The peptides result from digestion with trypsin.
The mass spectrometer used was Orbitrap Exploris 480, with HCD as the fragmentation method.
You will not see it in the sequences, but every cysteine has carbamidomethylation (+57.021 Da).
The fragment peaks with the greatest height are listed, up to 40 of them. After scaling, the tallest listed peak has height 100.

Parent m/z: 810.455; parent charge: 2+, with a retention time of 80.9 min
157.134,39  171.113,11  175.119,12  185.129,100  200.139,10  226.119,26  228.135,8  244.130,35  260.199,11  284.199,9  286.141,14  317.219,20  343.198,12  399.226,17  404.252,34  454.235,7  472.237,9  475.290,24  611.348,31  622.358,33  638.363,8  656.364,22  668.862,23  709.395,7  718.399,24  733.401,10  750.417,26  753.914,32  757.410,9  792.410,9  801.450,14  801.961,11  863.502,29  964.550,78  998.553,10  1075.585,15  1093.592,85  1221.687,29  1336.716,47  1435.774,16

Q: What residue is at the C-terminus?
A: Lysine, K.

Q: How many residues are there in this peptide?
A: It has 15 residues.

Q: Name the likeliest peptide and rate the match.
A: IAVDKETLQFASGLK, probability 99%

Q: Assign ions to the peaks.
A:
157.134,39 [a2]  171.113,11 [AV internal]  175.119,12 [?]  185.129,100 [b2]  200.139,10 [?]  226.119,26 [?]  228.135,8 [?]  244.130,35 [DK internal]  260.199,11 [y2]  284.199,9 [b3]  286.141,14 [AVD internal]  317.219,20 [y3]  343.198,12 [VDK internal]  399.226,17 [b4]  404.252,34 [y4]  454.235,7 [?]  472.237,9 [?]  475.290,24 [y5]  611.348,31 [y11++]  622.358,33 [y6]  638.363,8 [?]  656.364,22 [b6]  668.862,23 [y12++]  709.395,7 [y13-H2O++]  718.399,24 [y13++]  733.401,10 [?]  750.417,26 [y7]  753.914,32 [y14++]  757.410,9 [b7]  792.410,9 [?]  801.450,14 [parent-H2O++]  801.961,11 [?]  863.502,29 [y8]  964.550,78 [y9]  998.553,10 [b9]  1075.585,15 [y10-H2O]  1093.592,85 [y10]  1221.687,29 [y11]  1336.716,47 [y12]  1435.774,16 [y13]